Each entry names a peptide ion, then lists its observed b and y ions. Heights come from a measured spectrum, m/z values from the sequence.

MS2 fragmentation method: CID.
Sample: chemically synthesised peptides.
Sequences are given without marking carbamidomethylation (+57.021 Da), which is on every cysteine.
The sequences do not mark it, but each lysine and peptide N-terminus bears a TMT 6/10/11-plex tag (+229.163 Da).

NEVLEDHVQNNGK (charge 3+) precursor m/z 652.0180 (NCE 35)
331.195 / 10 [y4^2+]
344.213 / 20 [b1]
376.276 / 100 [y1]
395.224 / 10 [y5^2+]
433.297 / 290 [y2]
444.759 / 80 [y6^2+]
473.256 / 110 [b2]
513.288 / 240 [y7^2+]
533.772 / 999 [b7^2+]
547.340 / 240 [y3]
570.802 / 270 [y8^2+]
572.324 / 150 [b3]
583.306 / 719 [b8^2+]
635.323 / 90 [y9^2+]
661.383 / 420 [y4]
685.408 / 130 [b4]
691.865 / 50 [y10^2+]
704.357 / 220 [b10^2+]
741.399 / 70 [y11^2+]
761.378 / 180 [b11^2+]
789.442 / 839 [y5]
789.889 / 340 [b12^2+]
805.920 / 50 [y12^2+]
814.451 / 370 [b5]
888.510 / 230 [y6]
929.478 / 679 [b6]
1025.569 / 20 [y7]
1066.537 / 140 [b7]
1165.605 / 40 [b8]

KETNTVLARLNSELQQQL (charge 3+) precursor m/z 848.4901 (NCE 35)
358.739 / 39 [b2^2+]
388.219 / 39 [y3]
466.284 / 39 [b4^2+]
516.278 / 59 [y4]
566.342 / 78 [b6^2+]
587.428 / 20 [b1]
622.884 / 78 [b7^2+]
629.362 / 39 [y5]
658.403 / 78 [b8^2+]
716.471 / 39 [b2]
736.453 / 137 [b9^2+]
756.431 / 118 [y13^2+]
792.995 / 118 [b10^2+]
806.954 / 20 [y14^2+]
817.518 / 20 [b3]
850.017 / 157 [b11^2+]
893.533 / 137 [b12^2+]
931.561 / 20 [b4]
958.054 / 549 [b13^2+]
1014.596 / 529 [b14^2+]
1078.626 / 999 [b15^2+]
1131.677 / 20 [b6]
1142.655 / 686 [b16^2+]
1206.684 / 59 [b17^2+]
1228.664 / 20 [y10]
1299.702 / 39 [y11]
1412.786 / 39 [y12]

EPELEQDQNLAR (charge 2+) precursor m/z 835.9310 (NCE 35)
358.688 / 30 [y6^2+]
359.240 / 420 [y3]
456.266 / 30 [b2]
473.283 / 30 [y4]
487.239 / 10 [y8^2+]
585.308 / 200 [b3]
601.342 / 759 [y5]
656.828 / 150 [y11^2+]
698.392 / 130 [b4]
716.369 / 60 [y6]
844.427 / 110 [y7]
955.493 / 80 [b6]
973.470 / 110 [y8]
1070.520 / 679 [b7]
1086.554 / 180 [y9]
1198.579 / 50 [b8]
1215.596 / 20 [y10]
1312.649 / 999 [y11]
1425.706 / 50 [b10]
1496.743 / 70 [b11]

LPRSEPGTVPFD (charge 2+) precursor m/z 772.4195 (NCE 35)
281.113 / 70 [y2]
343.254 / 190 [b1]
378.166 / 509 [y3]
455.271 / 20 [b6^2+]
477.234 / 40 [y4]
483.782 / 50 [b7^2+]
534.306 / 360 [b8^2+]
552.770 / 10 [y10^2+]
578.282 / 20 [y5]
583.840 / 390 [b9^2+]
596.408 / 40 [b3]
601.296 / 30 [y11^2+]
632.367 / 340 [b10^2+]
635.304 / 40 [y6]
683.440 / 140 [b4]
705.901 / 500 [b11^2+]
732.356 / 300 [y7]
812.483 / 400 [b5]
861.399 / 10 [y8]
948.431 / 20 [y9]
966.557 / 30 [b7]
1067.605 / 120 [b8]
1104.532 / 20 [y10]
1166.673 / 999 [b9]
1201.585 / 360 [y11]

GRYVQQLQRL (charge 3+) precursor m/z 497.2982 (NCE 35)
416.262 / 333 [y3]
417.245 / 333 [b5^2+]
481.274 / 500 [b6^2+]
529.346 / 333 [y4]
537.817 / 666 [b7^2+]
601.846 / 999 [b8^2+]
657.404 / 333 [y5]

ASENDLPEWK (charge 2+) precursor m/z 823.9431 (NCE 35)
301.207 / 70 [b1]
376.276 / 140 [y1]
388.239 / 20 [b2]
517.282 / 80 [b3]
562.355 / 220 [y2]
631.325 / 50 [b4]
673.843 / 20 [y9^2+]
691.398 / 30 [y3]
746.352 / 999 [b5]
788.450 / 450 [y4]
859.436 / 230 [b6]
901.534 / 629 [y5]
1016.561 / 40 [y6]
1085.531 / 180 [b8]
1130.604 / 70 [y7]
1259.647 / 10 [y8]
1271.611 / 80 [b9]
1346.679 / 50 [y9]

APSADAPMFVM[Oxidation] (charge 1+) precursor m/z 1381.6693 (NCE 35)
485.292 / 20 [b3]
556.329 / 40 [b4]
640.283 / 80 [y5]
671.356 / 729 [b5]
711.320 / 40 [y6]
742.393 / 390 [b6]
839.446 / 30 [b7]
970.487 / 130 [b8]
1081.469 / 280 [y10]
1117.555 / 420 [b9]
1216.623 / 999 [b10]